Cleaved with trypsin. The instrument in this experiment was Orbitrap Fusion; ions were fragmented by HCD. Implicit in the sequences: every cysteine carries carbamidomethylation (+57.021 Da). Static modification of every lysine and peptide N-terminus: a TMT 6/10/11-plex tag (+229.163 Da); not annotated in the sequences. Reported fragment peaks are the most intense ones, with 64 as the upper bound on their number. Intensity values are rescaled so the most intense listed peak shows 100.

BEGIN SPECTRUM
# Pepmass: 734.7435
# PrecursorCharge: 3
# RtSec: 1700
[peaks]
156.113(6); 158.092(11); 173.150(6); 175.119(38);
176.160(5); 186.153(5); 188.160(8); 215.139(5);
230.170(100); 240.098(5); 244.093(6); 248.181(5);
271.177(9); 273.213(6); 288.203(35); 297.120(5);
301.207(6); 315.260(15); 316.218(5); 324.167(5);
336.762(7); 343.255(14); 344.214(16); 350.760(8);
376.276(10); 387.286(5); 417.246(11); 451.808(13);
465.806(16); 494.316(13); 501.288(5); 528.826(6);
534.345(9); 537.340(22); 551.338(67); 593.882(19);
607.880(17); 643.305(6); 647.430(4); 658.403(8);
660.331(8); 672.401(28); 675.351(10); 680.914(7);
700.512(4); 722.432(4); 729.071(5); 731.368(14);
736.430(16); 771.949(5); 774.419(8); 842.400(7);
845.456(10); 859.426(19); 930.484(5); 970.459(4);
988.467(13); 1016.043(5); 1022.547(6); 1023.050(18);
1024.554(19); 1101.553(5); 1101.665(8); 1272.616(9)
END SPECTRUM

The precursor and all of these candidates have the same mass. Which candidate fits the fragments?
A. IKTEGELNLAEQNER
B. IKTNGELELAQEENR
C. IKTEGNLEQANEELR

(C)

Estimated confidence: confident, 99%
Marked peaks:
175.119: y1
288.203: y2
417.246: y3
660.331: y5
731.368: y6
859.426: y7
988.467: y8
1101.553: y9
1272.616: y11
930.484: y14++
343.255: b1
700.512: b2
350.760: b2++
465.806: b4++
494.316: b5++
1101.665: b6
551.338: b6++
607.880: b7++
672.401: b8++
736.430: b9++
771.949: b10++
158.092: y1-NH3
271.177: y2-NH3
643.305: y5-NH3
842.400: y7-NH3
970.459: y8-H2O
315.260: a1
729.071: p-NH3+++
244.093: int NE
230.170: whole tag
Another precursor seems to contribute: AAESSVAPSREELLGTK, charge 3, m/z 735.08; its peaks: y1 376.276, b3 501.288, y3 534.345, y4 647.430, b5 675.351, b6 774.419, b7 845.456